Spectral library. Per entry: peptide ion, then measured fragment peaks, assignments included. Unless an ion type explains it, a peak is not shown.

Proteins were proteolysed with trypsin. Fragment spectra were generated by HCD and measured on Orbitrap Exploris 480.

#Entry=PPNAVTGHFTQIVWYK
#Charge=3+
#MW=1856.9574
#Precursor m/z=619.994
mass/charge  Int.  Ion
159.092  96  imm. W
201.124  20  int(VT)
212.103  30  int(PN)
230.114  22  int(TQ)
242.150  15  int(QI)
283.140  33  int(PNA)
310.176  86  y(2)
343.198  18  int(TQI)
380.193  17  b(4)
387.698  52  b(8)^2
461.233  21  b(9)^2
479.265  17  b(5)
496.255  62  y(3)
502.752  43  b(10)-18^2
511.757  32  b(10)^2
566.780  57  b(11)-18^2
575.786  100  b(11)^2
595.326  30  y(4)
632.326  45  b(12)^2
637.331  44  b(7)
774.390  46  b(8)
847.928  22  b(15)-17^2
937.515  31  y(7)
1084.586  18  y(8)
Confidence: 0.99

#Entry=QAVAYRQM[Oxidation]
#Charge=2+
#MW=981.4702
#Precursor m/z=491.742
mass/charge  Int.  Ion
136.076  32  imm. Y
172.108  52  a(2)
182.092  79  b(2)-18
200.103  34  b(2)
282.145  38  b(3)-17
549.278  42  y(4)-64
613.277  55  y(4)
620.315  84  y(5)-64
684.313  100  y(5)
719.383  77  y(6)-64
783.382  47  y(6)
Confidence: 0.99